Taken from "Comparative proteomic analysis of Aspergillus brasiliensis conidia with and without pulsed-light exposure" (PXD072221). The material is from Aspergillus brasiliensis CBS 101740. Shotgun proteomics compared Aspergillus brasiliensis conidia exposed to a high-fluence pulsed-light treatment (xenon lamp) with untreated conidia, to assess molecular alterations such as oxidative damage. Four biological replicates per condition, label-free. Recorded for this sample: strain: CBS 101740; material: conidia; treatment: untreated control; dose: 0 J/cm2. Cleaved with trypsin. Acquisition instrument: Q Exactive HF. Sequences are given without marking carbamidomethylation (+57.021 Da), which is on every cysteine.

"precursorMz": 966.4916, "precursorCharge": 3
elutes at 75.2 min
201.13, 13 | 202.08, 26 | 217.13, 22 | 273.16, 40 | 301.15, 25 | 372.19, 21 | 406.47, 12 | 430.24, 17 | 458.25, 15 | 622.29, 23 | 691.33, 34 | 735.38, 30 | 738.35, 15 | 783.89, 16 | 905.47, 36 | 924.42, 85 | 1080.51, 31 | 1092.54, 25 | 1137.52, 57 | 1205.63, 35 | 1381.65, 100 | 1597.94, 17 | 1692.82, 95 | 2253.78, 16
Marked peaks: {"738.35": "y7", "924.42": "y9", "1080.51": "y11", "1137.52": "y12", "1381.65": "y14", "691.33": "y14(2+)", "1692.82": "y17", "202.08": "b3", "301.15": "b4", "372.19": "b5", "1092.54": "b12", "1205.63": "b13", "273.16": "a4"}
Suggested sequence: SGGVAVNDAALHIPTLPFGGVGESGQGAYR
Est. probability: 0.90
Modified residues: none | Precursor mass error: +2.1 ppm | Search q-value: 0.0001 | Taxon: Aspergillus brasiliensis | Order not shown by the fragments: S1-G3, V6-H12, P14-L16, P17-F18, G20-V21, G22-E23, S24-R30